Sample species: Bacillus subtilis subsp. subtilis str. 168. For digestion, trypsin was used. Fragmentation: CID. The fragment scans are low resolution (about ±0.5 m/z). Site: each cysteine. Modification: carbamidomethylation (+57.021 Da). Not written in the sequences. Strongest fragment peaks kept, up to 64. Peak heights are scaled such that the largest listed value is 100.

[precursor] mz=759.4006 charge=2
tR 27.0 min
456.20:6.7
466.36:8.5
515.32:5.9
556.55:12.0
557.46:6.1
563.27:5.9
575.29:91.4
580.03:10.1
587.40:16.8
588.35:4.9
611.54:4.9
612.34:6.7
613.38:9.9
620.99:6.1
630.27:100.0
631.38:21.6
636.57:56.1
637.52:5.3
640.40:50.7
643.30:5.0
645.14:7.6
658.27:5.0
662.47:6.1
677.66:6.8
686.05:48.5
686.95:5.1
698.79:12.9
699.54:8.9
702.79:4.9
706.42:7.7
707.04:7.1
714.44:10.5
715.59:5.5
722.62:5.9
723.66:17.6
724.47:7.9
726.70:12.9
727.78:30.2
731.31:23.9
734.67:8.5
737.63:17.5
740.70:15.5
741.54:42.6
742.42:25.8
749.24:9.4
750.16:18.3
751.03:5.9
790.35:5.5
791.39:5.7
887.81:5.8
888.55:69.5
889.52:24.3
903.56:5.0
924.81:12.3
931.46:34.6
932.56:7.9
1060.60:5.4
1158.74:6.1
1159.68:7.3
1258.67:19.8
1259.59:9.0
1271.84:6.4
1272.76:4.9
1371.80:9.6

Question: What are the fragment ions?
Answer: b_6 630.27, y_8 888.55, b_9 931.46, y_8+i 889.52, b_6+i 631.38, b_12 1258.67, y_5 587.40, b_6-NH3 613.38, b_13 1371.80, b_12+i 1259.59, b_9²⁺ 466.36, b_9+i 932.56, y_11 1159.68, b_6-H2O 612.34, b_5 515.32, y_10 1060.60, a_9 903.56, y_5+i 588.35

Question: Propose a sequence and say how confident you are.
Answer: TTRVGDGPFPTELK, probability 0.98

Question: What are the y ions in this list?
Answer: y5, y8, y10 and y11.